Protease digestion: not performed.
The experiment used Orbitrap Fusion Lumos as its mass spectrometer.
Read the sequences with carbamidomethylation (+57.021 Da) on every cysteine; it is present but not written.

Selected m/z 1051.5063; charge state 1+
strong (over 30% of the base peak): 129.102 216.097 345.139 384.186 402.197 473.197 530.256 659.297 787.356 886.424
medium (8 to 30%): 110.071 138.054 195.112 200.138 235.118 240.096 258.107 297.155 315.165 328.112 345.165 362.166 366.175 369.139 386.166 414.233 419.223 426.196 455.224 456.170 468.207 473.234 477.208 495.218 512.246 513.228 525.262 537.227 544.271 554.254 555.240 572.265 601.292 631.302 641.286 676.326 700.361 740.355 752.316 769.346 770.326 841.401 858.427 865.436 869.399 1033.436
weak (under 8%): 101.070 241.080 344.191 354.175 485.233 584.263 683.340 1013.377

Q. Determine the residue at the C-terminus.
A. Phenylalanine [F].

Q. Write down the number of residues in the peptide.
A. The peptide has 9 residues.

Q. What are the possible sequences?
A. DAKSQEQVF (near certain)

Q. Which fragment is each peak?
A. immonium Q (101.070), b3+ (315.165), internal-KSQ (344.191), internal-SQE (345.139), b4-H2O+ (384.186), internal-QEQ (386.166), b4+ (402.197), internal-SQEQ (473.197), internal-KSQE (473.234), internal-QEQV (485.233), b5-H2O+ (512.246), b5-NH3+ (513.228), b5+ (530.256), a6+ (631.302), b6-H2O+ (641.286), b6+ (659.297), b7-H2O+ (769.346), b7-NH3+ (770.326), b7+ (787.356), a8+ (858.427), y7+ (865.436), b8-NH3+ (869.399), b8+ (886.424)

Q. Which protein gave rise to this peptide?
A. Centriolin (CNTRL, Q7Z7A1, Homo sapiens), residues 962 to 970.